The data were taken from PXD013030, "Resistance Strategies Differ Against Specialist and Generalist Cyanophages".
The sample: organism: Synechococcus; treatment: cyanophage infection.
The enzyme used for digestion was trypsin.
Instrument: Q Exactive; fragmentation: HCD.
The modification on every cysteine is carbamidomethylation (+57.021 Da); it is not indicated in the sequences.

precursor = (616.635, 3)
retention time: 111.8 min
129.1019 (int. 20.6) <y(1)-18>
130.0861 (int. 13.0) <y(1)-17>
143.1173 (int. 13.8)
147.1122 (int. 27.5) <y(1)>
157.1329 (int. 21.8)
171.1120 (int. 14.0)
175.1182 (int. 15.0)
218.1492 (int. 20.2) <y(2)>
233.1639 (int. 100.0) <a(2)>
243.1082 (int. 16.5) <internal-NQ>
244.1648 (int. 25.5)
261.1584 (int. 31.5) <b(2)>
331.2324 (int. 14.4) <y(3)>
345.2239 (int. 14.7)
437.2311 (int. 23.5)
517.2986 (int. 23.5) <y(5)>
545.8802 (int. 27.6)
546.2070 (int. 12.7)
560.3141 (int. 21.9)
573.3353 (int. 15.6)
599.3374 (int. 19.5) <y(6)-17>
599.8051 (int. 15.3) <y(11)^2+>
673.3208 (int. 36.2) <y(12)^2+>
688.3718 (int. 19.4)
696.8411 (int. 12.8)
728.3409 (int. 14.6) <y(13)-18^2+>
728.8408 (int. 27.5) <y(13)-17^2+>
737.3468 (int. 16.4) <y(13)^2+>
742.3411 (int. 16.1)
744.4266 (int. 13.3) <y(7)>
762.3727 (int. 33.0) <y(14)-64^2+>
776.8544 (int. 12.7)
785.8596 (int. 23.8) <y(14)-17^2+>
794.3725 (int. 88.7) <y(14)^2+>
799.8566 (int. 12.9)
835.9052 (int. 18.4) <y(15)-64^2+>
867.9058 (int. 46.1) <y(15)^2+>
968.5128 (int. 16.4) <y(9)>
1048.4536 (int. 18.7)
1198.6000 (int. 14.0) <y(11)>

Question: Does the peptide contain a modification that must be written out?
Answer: Yes. Modification(s): oxidation on M5.

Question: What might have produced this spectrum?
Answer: IFNQM(ox)TESHQVGELAK
Posterior probability: 0.99

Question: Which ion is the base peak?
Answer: The peak at m/z 233.1639 belongs to a(2), i.e. the first 2 residues (IF), charge 1+, minus CO.